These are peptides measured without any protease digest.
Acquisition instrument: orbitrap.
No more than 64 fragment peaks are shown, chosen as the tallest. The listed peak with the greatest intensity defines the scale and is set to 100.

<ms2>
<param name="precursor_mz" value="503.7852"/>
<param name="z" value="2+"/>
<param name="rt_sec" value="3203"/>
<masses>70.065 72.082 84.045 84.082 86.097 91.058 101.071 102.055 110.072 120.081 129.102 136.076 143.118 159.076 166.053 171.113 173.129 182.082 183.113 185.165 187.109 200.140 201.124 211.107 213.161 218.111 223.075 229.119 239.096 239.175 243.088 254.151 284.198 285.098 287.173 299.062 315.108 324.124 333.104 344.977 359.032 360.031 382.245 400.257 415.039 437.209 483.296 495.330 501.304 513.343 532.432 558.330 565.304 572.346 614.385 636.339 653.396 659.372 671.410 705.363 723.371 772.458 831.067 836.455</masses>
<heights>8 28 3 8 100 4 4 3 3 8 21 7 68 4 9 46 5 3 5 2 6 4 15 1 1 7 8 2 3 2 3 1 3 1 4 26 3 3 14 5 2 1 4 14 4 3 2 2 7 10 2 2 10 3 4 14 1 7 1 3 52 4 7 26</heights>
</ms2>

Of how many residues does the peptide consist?
10 residues long.

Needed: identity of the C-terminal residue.
Residue: methionine (M).

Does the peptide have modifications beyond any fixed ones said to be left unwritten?
Yes. What should be reported: oxidation on M10.

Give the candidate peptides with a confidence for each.
AVISAKLTGM[+15.9949]
Estimated probability: 0.98
Alternative assignments: n/a

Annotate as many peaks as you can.
72.082 -> Imm-V, 84.082 -> Imm-K-17, 86.097 -> Imm-L/I, 102.055 -> y1-64, 143.118 -> a2, 159.076 -> y2-64, 166.053 -> y1, 171.113 -> b2, 173.129 -> int(IS-28), 183.113 -> int(IS-18), 185.165 -> int(VI-28), 200.140 -> int(AK), 201.124 -> int(IS), 213.161 -> int(VI), 223.075 -> y2, 284.198 -> b3, 287.173 -> int(SAK), 324.124 -> y3, 400.257 -> int(ISAK), 437.209 -> y4, 501.304 -> y5-64, 565.304 -> y5, 636.339 -> y6, 659.372 -> y7-64, 705.363 -> y7-18, 723.371 -> y7, 772.458 -> y8-64, 836.455 -> y8

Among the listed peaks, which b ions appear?
b2 and b3.

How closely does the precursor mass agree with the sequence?
By calculation the m/z is 503.7837, which means an error of +3.0 ppm.

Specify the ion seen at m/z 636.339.
The peak at m/z 636.339 is y6: the last 6 residues (AKLTGM), charge 1+.